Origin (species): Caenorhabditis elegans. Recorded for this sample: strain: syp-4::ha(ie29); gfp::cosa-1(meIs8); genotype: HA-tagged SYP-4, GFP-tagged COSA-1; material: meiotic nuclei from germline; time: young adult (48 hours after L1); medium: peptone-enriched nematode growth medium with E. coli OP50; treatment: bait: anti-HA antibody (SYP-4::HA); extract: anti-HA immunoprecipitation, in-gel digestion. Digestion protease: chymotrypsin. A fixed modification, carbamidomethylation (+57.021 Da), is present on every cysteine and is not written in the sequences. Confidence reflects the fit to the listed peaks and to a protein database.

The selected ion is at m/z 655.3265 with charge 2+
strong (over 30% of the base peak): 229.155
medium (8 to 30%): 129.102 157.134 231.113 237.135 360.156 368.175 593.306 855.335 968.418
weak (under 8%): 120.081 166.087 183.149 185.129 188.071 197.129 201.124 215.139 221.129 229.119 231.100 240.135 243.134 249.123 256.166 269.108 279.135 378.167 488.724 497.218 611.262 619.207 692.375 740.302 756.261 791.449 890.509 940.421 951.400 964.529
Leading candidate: VHMENEDILPL
Match probability: 99%
Modified residues: none
Chemical formula: C57H92N14O19S
Mass error: +0.0 ppm
Intensity explained: 53%
Bonds covered: 8 of 10
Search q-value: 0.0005
Protein match: Vitellogenin-2 (vit-2, P05690)
Location: 409-419
Precursor neutral mass: 1308.638 Da
What each peak is:
229.155 → y2
237.135 → b2
368.175 → b3
497.218 → b4
611.262 → b5
740.302 → b6
855.335 → b7
968.418 → b8
940.421 → a8
201.124 → internal DI-28
229.119 → internal DI
269.108 → internal HM